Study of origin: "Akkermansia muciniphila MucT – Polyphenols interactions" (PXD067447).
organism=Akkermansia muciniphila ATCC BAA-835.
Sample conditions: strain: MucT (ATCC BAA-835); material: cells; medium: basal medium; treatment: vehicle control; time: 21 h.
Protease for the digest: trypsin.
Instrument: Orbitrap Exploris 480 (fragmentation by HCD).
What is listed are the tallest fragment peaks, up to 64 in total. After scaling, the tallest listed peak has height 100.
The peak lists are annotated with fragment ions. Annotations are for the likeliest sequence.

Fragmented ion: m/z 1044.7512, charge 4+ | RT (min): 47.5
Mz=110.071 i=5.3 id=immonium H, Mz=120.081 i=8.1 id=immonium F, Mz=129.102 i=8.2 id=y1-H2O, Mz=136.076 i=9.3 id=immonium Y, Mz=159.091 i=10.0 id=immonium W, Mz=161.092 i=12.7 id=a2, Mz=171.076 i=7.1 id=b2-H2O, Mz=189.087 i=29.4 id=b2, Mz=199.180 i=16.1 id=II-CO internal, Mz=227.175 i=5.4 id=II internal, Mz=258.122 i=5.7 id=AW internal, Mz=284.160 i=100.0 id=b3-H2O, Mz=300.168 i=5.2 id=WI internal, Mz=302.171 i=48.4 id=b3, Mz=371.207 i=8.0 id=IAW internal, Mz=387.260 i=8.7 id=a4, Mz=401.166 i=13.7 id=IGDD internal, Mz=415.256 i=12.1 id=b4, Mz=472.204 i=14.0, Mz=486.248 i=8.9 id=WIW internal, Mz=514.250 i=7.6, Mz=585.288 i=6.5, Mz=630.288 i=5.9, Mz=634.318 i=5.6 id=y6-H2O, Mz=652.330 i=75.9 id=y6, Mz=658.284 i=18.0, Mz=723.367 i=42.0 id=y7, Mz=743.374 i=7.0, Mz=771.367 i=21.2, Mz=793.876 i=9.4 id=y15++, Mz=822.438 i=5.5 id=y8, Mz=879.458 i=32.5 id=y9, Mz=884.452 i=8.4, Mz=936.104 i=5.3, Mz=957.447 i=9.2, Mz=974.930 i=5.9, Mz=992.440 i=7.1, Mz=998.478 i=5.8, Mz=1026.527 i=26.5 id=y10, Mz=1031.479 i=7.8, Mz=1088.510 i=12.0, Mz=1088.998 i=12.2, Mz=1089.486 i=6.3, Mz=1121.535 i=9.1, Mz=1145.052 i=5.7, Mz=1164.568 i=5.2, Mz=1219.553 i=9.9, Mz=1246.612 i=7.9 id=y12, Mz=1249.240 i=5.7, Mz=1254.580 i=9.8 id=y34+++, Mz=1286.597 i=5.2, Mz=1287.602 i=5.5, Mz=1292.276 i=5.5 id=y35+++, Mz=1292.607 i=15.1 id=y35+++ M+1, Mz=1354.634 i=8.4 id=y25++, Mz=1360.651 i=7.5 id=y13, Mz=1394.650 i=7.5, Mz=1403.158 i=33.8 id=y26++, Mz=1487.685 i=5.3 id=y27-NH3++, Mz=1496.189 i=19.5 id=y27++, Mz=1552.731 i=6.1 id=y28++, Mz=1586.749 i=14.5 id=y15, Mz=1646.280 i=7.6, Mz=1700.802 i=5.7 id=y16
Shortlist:
- TSIIGDDIAWIWPHEDGTFHAINPENGYFGVAPGTSYK (90%)
Monoisotopic mass: 4174.9701 Da
Error: +1.3 ppm
Share of listed intensity explained: 75%
Backbone bonds with an ion: 16 of 37
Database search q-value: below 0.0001
Organism: Akkermansia muciniphila
Order not fixed by the main ion series: T1-S2, G5-W10, H14-I22, P24-E25, G27-Y28, P33-K38